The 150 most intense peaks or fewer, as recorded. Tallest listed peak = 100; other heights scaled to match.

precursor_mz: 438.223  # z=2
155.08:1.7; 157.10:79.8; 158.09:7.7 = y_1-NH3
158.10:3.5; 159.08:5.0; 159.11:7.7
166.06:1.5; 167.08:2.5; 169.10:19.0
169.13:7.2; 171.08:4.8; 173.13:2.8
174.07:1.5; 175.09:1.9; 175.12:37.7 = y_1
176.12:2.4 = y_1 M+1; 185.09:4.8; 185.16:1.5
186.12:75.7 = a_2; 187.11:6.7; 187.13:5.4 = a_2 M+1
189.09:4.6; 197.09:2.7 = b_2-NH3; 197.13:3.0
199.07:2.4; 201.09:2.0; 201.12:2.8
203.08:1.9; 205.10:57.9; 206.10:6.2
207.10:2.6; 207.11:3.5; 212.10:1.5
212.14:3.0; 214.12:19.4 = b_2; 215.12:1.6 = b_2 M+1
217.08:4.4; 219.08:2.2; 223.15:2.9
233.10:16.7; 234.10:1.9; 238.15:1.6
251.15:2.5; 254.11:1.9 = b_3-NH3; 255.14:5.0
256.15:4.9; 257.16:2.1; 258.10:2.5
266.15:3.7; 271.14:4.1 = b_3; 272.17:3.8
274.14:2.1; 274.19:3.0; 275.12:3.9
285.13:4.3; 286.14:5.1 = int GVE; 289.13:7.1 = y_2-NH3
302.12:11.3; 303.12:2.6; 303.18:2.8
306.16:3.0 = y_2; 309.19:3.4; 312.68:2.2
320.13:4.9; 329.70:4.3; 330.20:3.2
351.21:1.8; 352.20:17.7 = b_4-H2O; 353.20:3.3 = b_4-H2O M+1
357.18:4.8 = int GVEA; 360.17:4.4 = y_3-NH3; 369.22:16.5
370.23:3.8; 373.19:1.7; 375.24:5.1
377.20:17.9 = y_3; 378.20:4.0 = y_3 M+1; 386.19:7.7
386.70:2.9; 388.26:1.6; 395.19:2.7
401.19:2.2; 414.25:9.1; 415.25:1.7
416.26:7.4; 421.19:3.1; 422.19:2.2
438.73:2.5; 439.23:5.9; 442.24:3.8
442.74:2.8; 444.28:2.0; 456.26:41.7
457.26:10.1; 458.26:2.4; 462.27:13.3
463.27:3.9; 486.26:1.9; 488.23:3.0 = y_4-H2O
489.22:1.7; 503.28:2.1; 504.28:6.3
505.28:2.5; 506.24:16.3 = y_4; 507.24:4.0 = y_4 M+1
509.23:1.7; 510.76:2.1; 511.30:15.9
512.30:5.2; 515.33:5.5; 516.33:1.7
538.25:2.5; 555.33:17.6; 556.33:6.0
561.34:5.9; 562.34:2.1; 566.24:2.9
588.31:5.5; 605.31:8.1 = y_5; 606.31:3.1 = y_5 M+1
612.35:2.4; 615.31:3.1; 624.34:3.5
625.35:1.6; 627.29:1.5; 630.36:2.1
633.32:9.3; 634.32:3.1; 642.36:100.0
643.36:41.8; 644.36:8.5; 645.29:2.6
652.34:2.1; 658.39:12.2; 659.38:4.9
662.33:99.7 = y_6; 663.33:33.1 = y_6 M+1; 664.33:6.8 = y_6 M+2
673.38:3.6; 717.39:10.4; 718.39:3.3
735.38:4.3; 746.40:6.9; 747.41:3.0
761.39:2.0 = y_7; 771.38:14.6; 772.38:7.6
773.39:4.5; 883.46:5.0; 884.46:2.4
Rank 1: NVGVEAMR
Assignment confidence: secure
PTMs: none | Matched intensity: 32% | Bonds covered: 7 of 7 | Species: Ruegeria pomeroyi | Measured neutral mass: 874.431 Da | Residues the ladder does not order: none
Probably mixed in: TMSVSPPR [z=2] - b_2 = 233.10 | y_2 = 272.17 | b_3 = 320.13 | y_3 = 369.22 | y_4 = 456.26 | y_5 = 555.33 | y_6 = 642.36 | y_7 = 773.39

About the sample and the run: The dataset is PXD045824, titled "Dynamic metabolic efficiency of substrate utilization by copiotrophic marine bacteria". Species listed for the study: Alteromonas macleodii and Ruegeria pomeroyi DSS-3. Sample conditions: strain: DSS-3; material: cells; medium: acetate. Protein cleavage by trypsin. What were the spectra measured on? Orbitrap Fusion.